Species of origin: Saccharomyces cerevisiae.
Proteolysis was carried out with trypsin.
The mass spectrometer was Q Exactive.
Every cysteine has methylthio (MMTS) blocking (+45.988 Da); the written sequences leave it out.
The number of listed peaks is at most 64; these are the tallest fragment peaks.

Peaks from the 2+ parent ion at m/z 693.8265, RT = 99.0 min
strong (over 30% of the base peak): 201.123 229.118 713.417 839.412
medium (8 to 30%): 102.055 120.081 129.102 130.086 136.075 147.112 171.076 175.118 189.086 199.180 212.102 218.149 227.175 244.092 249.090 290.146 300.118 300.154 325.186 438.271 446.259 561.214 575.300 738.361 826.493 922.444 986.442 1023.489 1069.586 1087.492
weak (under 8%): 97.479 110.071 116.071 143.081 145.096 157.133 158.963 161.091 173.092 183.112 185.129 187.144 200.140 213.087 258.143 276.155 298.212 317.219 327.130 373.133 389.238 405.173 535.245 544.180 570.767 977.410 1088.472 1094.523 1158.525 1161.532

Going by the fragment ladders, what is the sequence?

Taking the precursor at m/z 693.8265 with its charge of 2+, we get a neutral mass of 1385.638 Da.

y series from the C-terminal end, starting value H2O + H+ (19.018):
y1 147.112: +128.094 = K
y2 218.149: +71.037 = A
y3 317.219: +99.070 = V
y4 446.259: +129.040 = E
y5 575.300: +129.041 = E
y6 738.361: +163.061 = Y
y7 839.412: +101.051 = T
y8 986.442: +147.030 = M(+15.99)
y9 1087.492: +101.050 = T
y10 1158.525: +71.033 = A
From the last y ion up to MH+: 228.12 = maybe D + L/I, or E + V; order not shown

b fragments, read from the N-terminus, starting with one proton (1.007):
b2 229.118: +228.111 = maybe D + L/I, or E + V, or M + P; order not shown
b3 300.154: +71.036 = A

Reading, N- to C-terminus: [228.111]ATM(+15.99)TYEEVAK (unresolved stretches are given as masses).

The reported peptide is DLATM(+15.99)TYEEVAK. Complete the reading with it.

The gap of 228.111 is DL, calculated 228.111.
Calculated mass 1385.638 Da; observed 1385.638 Da.

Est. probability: 99%
Peak identities: {"147.112": "y1", "218.149": "y2", "317.219": "y3", "446.259": "y4", "575.300": "y5", "738.361": "y6", "839.412": "y7", "986.442": "y8", "1087.492": "y9", "1158.525": "y10", "229.118": "b2", "300.154": "b3", "129.102": "y1-H2O", "130.086": "y1-NH3", "200.140": "y2-H2O", "922.444": "y8-CH4SO", "1023.489": "y9-CH4SO", "535.245": "y9-H2O^2+", "1094.523": "y10-CH4SO", "570.767": "y10-H2O^2+", "201.123": "a2", "145.096": "AT-CO internal", "157.133": "LA-CO internal", "173.092": "AT internal", "185.129": "LA internal", "249.090": "TM(+15.99) internal", "102.055": "imm(E)", "136.075": "imm(Y)"}
Likely interfering peptide: STENEIPNLIEK, 2+, precursor 693.86. Ions: b2 189.086, y2 276.155, y3 389.238, b5 561.214, y6 713.417, y7 826.493, y9 1069.586